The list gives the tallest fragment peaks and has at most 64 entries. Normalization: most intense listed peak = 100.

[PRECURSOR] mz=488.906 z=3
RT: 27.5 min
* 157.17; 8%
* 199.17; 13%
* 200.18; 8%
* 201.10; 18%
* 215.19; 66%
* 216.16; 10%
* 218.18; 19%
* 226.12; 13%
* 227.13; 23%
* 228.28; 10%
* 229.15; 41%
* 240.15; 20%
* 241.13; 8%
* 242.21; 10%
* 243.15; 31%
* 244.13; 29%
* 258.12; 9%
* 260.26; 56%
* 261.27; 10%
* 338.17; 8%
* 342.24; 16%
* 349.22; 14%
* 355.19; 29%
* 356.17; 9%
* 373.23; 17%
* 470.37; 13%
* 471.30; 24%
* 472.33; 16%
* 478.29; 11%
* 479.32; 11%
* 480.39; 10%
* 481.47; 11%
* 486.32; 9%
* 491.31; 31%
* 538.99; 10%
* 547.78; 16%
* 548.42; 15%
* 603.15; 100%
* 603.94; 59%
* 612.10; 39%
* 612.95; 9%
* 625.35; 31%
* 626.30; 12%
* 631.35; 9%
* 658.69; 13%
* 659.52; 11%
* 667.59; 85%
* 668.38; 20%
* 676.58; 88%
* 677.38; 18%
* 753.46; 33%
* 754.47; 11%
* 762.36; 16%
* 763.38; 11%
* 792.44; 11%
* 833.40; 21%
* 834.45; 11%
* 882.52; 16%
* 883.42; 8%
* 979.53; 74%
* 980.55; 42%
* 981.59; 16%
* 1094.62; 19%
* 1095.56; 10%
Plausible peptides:
1) LEQDPEKFEMAK [99%]
Modified residues: none
Formula: C64H101N15O22S
Monoisotopic mass: 1463.6966 Da
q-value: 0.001
Measured neutral mass: 1463.696 Da
Marked peaks: 218.18: y2 | 349.22: y3 | 478.29: y4 | 625.35: y5 | 753.46: y6 | 882.52: y7 | 979.53: y8 | 1094.62: y9 | 547.78: y9^2 | 612.10: y10^2 | 676.58: y11^2 | 243.15: b2 | 486.32: b4 | 481.47: y8-H2O^2 | 538.99: y9-H2O^2 | 215.19: a2 | 626.30: y5 isotope | 754.47: y6 isotope | 883.42: y7 isotope | 980.55: y8 isotope | 1095.56: y9 isotope

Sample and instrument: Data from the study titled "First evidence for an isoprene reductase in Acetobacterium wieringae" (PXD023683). Sample conditions: organism: enrichment culture (Acetobacterium wieringae and Comamonas sp.); material: cells; medium: H2/bicarbonate minimal medium; treatment: no isoprene; time: 10 days. Protease used: trypsin. Instrument: Orbitrap Fusion Lumos; fragmentation: HCD. The fragment scans are low resolution (about ±0.5 m/z).